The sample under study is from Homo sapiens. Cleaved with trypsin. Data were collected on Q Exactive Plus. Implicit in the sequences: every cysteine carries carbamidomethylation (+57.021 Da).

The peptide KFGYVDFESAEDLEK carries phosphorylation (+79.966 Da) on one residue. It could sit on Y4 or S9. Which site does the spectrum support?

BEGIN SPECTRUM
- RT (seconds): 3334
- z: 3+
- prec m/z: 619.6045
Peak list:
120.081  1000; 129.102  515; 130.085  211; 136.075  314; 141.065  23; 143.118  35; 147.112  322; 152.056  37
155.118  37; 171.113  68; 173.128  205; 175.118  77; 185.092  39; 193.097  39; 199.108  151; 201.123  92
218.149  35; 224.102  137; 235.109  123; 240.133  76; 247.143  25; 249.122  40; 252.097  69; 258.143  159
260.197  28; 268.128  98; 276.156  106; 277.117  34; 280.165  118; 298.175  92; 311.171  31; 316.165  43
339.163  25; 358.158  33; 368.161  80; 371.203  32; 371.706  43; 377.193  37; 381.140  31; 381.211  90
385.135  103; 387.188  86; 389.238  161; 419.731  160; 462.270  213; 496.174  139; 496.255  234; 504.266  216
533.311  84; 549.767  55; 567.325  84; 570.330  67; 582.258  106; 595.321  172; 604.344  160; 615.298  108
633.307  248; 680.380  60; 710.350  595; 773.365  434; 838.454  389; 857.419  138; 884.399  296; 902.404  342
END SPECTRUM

Assigned site S9: KFGYVDFES[+79.9663]AEDLEK. A fit to b4 at 496.255, b5 at 595.321 and b6 at 710.350 is obtained with S9 and not with Y4.

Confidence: very strong
Labelled peaks: 147.112 y1 | 276.156 y2 | 389.238 y3 | 504.266 y4 | 633.307 y5 | 496.255 b4 | 595.321 b5 | 710.350 b6 | 857.419 b7 | 129.102 y1-H2O | 130.085 y1-NH3 | 258.143 y2-H2O | 615.298 y5-H2O | 773.365 y7-H3PO4 | 387.188 y7-H3PO4++ | 902.404 y8-H3PO4 | 316.165 b3-NH3 | 567.325 a5 | 249.122 int. FE-CO | 277.117 int. FE | 358.158 int. EDL | 368.161 int. FGY | 120.081 Imm-F | 136.075 Imm-Y